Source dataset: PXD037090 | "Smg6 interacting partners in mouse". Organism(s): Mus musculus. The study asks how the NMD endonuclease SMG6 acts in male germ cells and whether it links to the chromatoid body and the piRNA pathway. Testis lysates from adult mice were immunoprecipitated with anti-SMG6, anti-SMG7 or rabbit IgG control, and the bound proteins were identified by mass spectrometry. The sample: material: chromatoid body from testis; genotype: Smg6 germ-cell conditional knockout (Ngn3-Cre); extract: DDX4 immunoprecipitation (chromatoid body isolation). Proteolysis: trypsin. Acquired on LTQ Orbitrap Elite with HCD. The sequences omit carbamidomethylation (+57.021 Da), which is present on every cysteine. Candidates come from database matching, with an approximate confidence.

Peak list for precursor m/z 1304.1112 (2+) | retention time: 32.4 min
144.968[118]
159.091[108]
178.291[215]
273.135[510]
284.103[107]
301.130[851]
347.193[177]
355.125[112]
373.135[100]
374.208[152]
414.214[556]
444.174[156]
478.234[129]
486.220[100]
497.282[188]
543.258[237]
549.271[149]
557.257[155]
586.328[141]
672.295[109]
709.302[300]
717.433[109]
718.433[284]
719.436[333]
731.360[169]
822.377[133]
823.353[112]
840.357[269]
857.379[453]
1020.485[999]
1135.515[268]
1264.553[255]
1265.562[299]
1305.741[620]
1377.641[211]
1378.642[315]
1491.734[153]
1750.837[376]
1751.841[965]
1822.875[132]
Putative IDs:
* NWIEENAPYLLEDPTLCAMAEK	99%
Mods: only the fixed ones
Elemental formula: C115H175N27O38S2
Calculated mass: 2606.2033 Da
Precursor mass error: +1.8 ppm
Explained intensity: 67%
Residues the ladder does not order: N1-W2, N6-A7, P8-L10, P14-L16, A20-K22
Marked peaks: 159.091: imm(W), 273.135: a2, 284.103: b2-NH3, 301.130: b2, 347.193: y3, 355.125: EEN-H2O internal, 373.135: EEN internal, 374.208: PYL internal, 414.214: b3, 444.174: EENA internal, 478.234: y4, 486.220: IEEN internal, 543.258: b4, 549.271: y5, 672.295: b5, 709.302: y6, 731.360: PYLLED internal, 840.357: b7-NH3, 857.379: b7, 1020.485: y9, 1135.515: y10, 1264.553: y11, 1265.562: y11 isotope, 1377.641: y12, 1378.642: y12 isotope, 1750.837: y15